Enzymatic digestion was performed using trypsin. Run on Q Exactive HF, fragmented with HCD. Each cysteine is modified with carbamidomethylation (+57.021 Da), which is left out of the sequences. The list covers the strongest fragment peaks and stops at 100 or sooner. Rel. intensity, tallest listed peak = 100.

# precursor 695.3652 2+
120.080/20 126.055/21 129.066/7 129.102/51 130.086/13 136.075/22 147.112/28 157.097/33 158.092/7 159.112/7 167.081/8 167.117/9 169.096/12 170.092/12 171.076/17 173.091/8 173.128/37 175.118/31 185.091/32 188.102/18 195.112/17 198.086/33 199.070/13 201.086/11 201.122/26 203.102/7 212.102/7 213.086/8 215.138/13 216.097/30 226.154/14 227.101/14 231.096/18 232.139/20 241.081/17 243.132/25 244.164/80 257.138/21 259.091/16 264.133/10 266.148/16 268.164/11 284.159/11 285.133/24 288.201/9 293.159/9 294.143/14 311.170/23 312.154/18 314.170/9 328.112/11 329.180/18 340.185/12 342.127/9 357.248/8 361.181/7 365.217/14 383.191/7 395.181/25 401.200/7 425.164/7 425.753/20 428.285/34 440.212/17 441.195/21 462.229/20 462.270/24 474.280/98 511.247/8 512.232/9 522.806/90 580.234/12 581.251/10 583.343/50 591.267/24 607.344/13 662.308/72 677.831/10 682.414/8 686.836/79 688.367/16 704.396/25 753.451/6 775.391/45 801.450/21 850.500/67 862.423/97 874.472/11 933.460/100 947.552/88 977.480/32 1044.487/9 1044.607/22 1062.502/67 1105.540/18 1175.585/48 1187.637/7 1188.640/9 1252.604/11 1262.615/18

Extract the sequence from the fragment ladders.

The precursor appears at m/z 695.3652 with charge 2+; its neutral mass is 1388.716 Da.

From the C-terminus, the y series, with water plus one proton (19.018) as its origin:
y1 147.112: +128.094 = K
y2 244.164: +97.052 = P
y3 357.248: +113.084 = L/I
y5 583.343: +226.095 = tentatively E + P, order unknown
y6 682.414: +99.071 = V
y7 753.451: +71.037 = A
y8 850.500: +97.049 = P
y9 947.552: +97.052 = P
y10 1044.607: +97.055 = P
Mass difference, last y ion to MH+: 345.12 = an unassigned stretch

Together the steps give <345.12>PPPAV<226.095>LPK, with each open stretch written as its mass. Each L may be isoleucine.

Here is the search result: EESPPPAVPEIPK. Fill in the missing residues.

EES weighs 345.117, for the gap of 345.12.
PE weighs 226.095, for the gap of 226.095.
Total: 1388.719 Da calculated, 1388.716 Da from the precursor.

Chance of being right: 99%
Peak labels:
y1-H2O: 129.102
y1-NH3: 130.086
y1: 147.112
y2-H2O: 226.154
a2: 231.096
b2-H2O: 241.081
y2: 244.164
b2: 259.091
PPA internal: 266.148
PAV internal: 268.164
b3-H2O: 328.112
PEI internal: 340.185
y3: 357.248
PPAV internal: 365.217
b4-H2O: 425.164
y8^2+: 425.753
PPPAV internal: 462.270
y9^2+: 474.280
y10^2+: 522.806
y5: 583.343
PAVPEI internal: 607.344
y6: 682.414
y7: 753.451
y8: 850.500
y9: 947.552
y10: 1044.607
Probably mixed in: QSLEASLAETEGR, charge 2, m/z 695.84; its peaks: y1 175.118, b2 216.097, y2 232.139, b3 329.180, y3 361.181, y4 462.229, y5 591.267, y6 662.308, y7 775.391, y8 862.423, y9 933.460, y10 1062.502, y11 1175.585, y12 1262.615